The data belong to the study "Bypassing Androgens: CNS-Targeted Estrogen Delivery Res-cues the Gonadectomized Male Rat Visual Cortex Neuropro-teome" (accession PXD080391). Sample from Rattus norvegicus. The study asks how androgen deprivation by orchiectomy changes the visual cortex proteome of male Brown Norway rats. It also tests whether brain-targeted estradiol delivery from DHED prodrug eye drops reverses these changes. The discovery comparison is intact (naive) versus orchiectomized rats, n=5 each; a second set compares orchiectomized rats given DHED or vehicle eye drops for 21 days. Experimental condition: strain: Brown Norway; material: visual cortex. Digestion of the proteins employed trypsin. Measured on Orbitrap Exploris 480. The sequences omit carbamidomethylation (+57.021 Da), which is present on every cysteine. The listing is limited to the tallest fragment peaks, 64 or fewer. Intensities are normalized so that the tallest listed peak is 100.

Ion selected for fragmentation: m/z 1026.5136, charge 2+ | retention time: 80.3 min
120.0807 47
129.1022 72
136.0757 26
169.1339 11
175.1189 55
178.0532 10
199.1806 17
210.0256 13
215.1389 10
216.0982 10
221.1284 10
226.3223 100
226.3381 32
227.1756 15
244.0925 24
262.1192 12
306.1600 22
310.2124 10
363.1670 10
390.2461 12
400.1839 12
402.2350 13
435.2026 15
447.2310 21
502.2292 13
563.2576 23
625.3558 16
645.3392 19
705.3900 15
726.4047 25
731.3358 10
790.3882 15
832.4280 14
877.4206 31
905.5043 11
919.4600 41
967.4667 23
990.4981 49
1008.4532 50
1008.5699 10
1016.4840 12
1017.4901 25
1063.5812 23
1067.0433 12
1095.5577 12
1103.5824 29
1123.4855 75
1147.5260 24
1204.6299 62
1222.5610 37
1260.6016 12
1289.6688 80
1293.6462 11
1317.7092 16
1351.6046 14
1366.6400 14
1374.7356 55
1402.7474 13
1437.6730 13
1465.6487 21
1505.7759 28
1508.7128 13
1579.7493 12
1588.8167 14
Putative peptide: LGNDFMGLTLASSQAVSNAR
P(correct): 0.99
Modified residues: none
Formula: C86H142N26O30S
Matched intensity: 27%
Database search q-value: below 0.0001
Order not shown by the fragments: L1-D4, S13-V16, S17-A19
Assignments: 120.0807 = immonium F, 175.1189 = y(1), 400.1839 = b(4), 447.2310 = y(4), 832.4280 = y(8), 919.4600 = y(9), 990.4981 = y(10), 1103.5824 = y(11), 1204.6299 = y(12), 1317.7092 = y(13), 1374.7356 = y(14), 1505.7759 = y(15)
Apparently also in the isolation window: LKEAQNTCAMLTTFNEVDMSNIQEMR (3+, m/z 1025.47): 306.1600 = y(2), 435.2026 = y(3), 563.2576 = y(4), 790.3882 = y(6), 877.4206 = y(7), 1016.4840 = b(9), 1123.4855 = y(9), 1147.5260 = b(10), 1222.5610 = y(10), 1260.6016 = b(11), 1351.6046 = y(11), 1465.6487 = y(12)